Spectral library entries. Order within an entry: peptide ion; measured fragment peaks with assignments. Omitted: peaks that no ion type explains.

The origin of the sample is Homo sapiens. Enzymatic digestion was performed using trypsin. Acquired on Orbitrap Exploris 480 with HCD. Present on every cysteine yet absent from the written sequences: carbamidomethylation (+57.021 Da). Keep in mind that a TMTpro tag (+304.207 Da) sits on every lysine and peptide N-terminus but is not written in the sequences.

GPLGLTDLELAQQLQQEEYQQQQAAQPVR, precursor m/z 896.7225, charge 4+
136.076, 39% = immonium Y
169.133, 7% = int PV-28
175.119, 45% = y1
197.128, 12% = int PV
200.103, 18% = int AQ
201.123, 9% = int DL-28
217.082, 8% = int TD
229.118, 8% = int DL
240.098, 32% = int QE-18
242.150, 11% = int QL
243.134, 17% = int LE
257.124, 31% = int QQ
258.108, 9% = int QE
292.129, 10% = int YQ
328.161, 13% = int AQQ
330.166, 8% = int LTD
354.213, 16% = y3-17
358.160, 8% = int DLE
362.236, 19% = b1
369.141, 11% = int QEE-18
370.208, 12% = int QQL
371.240, 98% = y3
387.151, 8% = int QEE
441.245, 8% = int LAQQ
459.209, 7% = int TDLE
499.299, 26% = y4
544.378, 7% = a3
570.336, 31% = y5
572.373, 41% = b3
629.394, 100% = b4
641.373, 40% = y6
714.484, 7% = a5
742.478, 48% = b5
769.431, 35% = y7
843.526, 19% = b6
880.463, 8% = y8-17
958.553, 85% = b7
1008.522, 8% = y9-17
1025.549, 29% = y9
1071.637, 17% = b8
1136.580, 8% = y10-17
1153.607, 16% = y10
1200.680, 36% = b9
1313.764, 15% = b10
1316.669, 15% = y11
1384.801, 12% = b11
1445.713, 9% = y12
1574.755, 8% = y13
Assignment confidence: 99%

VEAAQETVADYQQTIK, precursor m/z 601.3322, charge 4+
136.076, 17% = immonium Y
305.214, 46% = cleaved tag
376.288, 8% = a1
404.283, 26% = b1
451.320, 100% = y1
505.330, 38% = a2
533.325, 14% = b2
564.403, 11% = y2
604.361, 34% = b3
665.452, 8% = y3
675.399, 18% = b4
803.457, 8% = b5
Assignment confidence: 99%

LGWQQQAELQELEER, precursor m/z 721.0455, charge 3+
158.092, 7% = y1-17
159.092, 55% = immonium W
175.119, 42% = y1
201.087, 10% = int AE
215.139, 6% = int EL-28
225.123, 8% = int EL-18
240.098, 40% = int QE-18
242.150, 8% = int LQ
243.134, 6% = int EL
244.108, 9% = int GW
257.124, 18% = int QQ
258.108, 7% = int QE
304.161, 29% = y2
305.214, 24% = cleaved tag
371.192, 9% = int ELQ
390.303, 11% = a1
418.299, 46% = b1
433.204, 11% = y3
475.320, 100% = b2
546.288, 21% = y4
633.404, 37% = a3
661.399, 66% = b3
675.331, 21% = y5
761.462, 10% = a4
786.364, 10% = y6-17
789.458, 45% = b4
803.389, 26% = y6
916.473, 33% = y7
917.522, 6% = b5
1027.504, 7% = y8-18
1045.512, 28% = y8
1116.553, 41% = y9
1227.587, 6% = y10-17
1244.613, 14% = y10
Assignment confidence: 99%

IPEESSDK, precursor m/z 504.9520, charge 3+
147.076, 5% = int SS-28
157.061, 8% = int SS-18
175.071, 6% = int SS
199.108, 8% = int PE-28
203.066, 3% = int SD
227.103, 13% = int PE
259.093, 1% = int EE
305.214, 25% = cleaved tag
338.135, 1% = int PEE-18
356.145, 7% = int PEE
390.304, 25% = a1
418.298, 100% = b1
451.320, 37% = y1
548.336, 1% = y2-18
566.347, 20% = y2
616.399, 4% = a3
635.370, 1% = y3-18
644.394, 23% = b3
653.379, 11% = y3
740.413, 6% = y4
745.442, 1% = a4
773.436, 6% = b4
842.458, 1% = b5-18
869.453, 1% = y5
Assignment confidence: 99%

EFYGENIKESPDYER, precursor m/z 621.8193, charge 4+
112.087, 9% = immonium R-17
120.081, 16% = immonium F
136.076, 66% = immonium Y
158.092, 11% = y1-17
159.076, 4% = int GE-28
175.119, 100% = y1
187.071, 10% = int GE
213.087, 5% = int PD
301.114, 4% = int GEN
305.215, 27% = cleaved tag
340.156, 4% = y5^2
406.262, 7% = a1
434.257, 30% = b1
467.225, 20% = y3
553.331, 5% = a2
562.351, 5% = int KE
581.326, 38% = b2
582.252, 6% = y4
664.346, 14% = y8^2
679.305, 21% = y5
716.394, 6% = a3
744.389, 16% = b3
766.337, 12% = y6
801.410, 17% = b4
895.380, 8% = y7
930.453, 12% = b5
1044.495, 11% = b6
Assignment confidence: 99%

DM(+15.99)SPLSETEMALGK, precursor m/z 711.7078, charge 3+
167.081, 5% = int SP-18
185.092, 8% = int SP
199.071, 8% = int SE-18
213.087, 16% = int ET-18
217.082, 11% = int SE
231.097, 11% = int ET
280.165, 7% = int SPL-18
298.176, 6% = int SPL
305.214, 26% = cleaved tag
420.242, 11% = b1
451.320, 82% = y1
508.341, 100% = y2
567.277, 12% = b2
590.311, 9% = b3-64
621.425, 35% = y3
626.315, 5% = a3
636.299, 20% = b3-18
654.309, 62% = b3
692.463, 19% = y4
800.447, 6% = b5-64
823.504, 7% = y5
836.451, 7% = a5
864.445, 52% = b5
933.462, 10% = b6-18
951.478, 11% = b6
1080.520, 9% = b7
Assignment confidence: 99%